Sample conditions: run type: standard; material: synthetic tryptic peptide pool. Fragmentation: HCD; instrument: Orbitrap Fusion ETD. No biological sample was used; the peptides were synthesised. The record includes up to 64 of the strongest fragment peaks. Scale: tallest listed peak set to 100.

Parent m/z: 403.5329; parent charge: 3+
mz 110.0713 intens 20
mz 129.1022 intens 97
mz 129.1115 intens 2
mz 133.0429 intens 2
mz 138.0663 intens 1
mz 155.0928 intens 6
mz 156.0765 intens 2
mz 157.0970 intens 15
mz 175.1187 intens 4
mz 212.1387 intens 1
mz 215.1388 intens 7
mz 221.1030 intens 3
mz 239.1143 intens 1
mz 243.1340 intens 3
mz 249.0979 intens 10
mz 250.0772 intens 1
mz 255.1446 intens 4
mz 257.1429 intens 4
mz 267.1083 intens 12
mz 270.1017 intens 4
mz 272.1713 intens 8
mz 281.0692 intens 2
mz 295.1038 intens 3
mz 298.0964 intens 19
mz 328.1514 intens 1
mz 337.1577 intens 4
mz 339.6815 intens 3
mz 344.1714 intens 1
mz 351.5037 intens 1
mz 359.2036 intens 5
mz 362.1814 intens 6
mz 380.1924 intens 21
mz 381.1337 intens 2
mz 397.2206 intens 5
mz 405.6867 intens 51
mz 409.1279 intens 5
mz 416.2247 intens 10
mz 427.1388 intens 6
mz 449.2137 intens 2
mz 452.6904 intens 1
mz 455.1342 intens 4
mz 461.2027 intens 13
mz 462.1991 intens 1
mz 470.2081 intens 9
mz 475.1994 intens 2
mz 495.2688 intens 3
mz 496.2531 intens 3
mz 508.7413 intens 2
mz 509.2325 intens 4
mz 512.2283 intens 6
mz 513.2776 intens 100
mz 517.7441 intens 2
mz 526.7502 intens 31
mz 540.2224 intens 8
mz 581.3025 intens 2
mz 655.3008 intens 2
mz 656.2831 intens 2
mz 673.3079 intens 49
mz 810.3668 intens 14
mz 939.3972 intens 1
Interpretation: GVLEHC[Carbamidomethyl]PGSPR, 99%
PTMs: carbamidomethylation on C6; Formula: C50H81N17O16S; Precursor error: +0.1 ppm; Matched intensity: 91%; Bond coverage: 9 of 10; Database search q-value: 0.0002; Measured neutral mass: 1207.577 Da; Order taken from the database: G1-V2
Identified fragments: 175.12: y1+ | 272.17: y2+ | 359.20: y3+ | 416.22: y4+ | 513.28: y5+ | 257.14: y5++ | 673.31: y6+ | 337.16: y6++ | 810.37: y7+ | 405.69: y7++ | 470.21: y8++ | 526.75: y9++ | 351.50: y9+++ | 157.10: b2+ | 517.74: b10++ | 255.14: y2-NH3+ | 495.27: y5-H2O+ | 496.25: y5-NH3+ | 655.30: y6-H2O+ | 656.28: y6-NH3+ | 328.15: y6-H2O++ | 461.20: y8-H2O++ | 129.10: a2+ | 215.14: int. LE-CO | 239.11: int. EH-CO | 243.13: int. LE | 249.10: int. EH-H2O | 267.11: int. EH | 270.10: int. HC[Carbamidomethyl]-CO | 298.10: int. HC[Carbamidomethyl] | 362.18: int. LEH-H2O | 380.19: int. LEH | 409.13: int. EHC[Carbamidomethyl]-H2O | 427.14: int. EHC[Carbamidomethyl] | 540.22: int. LEHC[Carbamidomethyl] | 110.07: imm H | 129.11: imm R | 133.04: imm C(cam)